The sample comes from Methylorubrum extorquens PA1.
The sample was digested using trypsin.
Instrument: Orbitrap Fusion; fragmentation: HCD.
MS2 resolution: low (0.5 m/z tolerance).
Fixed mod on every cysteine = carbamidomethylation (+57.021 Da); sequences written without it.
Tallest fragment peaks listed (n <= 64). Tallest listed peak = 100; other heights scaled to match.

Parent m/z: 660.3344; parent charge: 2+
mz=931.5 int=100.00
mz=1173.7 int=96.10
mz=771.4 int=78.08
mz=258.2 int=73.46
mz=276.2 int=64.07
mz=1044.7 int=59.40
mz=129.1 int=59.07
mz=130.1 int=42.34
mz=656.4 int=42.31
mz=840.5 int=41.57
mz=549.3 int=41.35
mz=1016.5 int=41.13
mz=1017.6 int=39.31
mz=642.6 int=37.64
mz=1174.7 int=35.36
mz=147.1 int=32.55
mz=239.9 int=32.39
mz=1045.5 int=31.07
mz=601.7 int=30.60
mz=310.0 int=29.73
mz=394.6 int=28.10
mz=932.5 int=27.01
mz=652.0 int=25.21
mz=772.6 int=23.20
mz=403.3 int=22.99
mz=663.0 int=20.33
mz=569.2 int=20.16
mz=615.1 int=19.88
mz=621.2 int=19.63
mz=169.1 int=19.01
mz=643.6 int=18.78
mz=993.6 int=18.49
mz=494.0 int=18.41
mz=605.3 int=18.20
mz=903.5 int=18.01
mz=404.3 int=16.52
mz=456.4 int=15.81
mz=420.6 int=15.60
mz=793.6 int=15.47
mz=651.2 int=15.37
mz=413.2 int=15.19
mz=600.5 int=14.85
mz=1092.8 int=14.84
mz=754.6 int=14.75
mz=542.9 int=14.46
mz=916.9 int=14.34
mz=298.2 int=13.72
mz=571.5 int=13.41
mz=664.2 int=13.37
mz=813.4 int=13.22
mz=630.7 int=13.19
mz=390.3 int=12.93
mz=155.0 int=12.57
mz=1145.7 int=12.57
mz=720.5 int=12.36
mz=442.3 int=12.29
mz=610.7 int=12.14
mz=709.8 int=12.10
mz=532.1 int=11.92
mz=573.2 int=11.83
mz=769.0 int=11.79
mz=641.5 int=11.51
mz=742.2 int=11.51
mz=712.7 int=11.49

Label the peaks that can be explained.
mz,ion
931.5,b8
1173.7,b10
771.4,b7
258.2,y2-H2O
276.2,y2
129.1,y1-H2O
656.4,b6
549.3,y4
1174.7,b10 M+1
147.1,y1
932.5,b8 M+1
993.6,y8
903.5,a8
664.2,y5

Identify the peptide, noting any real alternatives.
ARVTVEDCIEK
Estimated probability: 0.99

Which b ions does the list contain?
b6, b7, b8 and b10.

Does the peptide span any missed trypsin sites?
Cleavage did not occur after R2; the total is 1.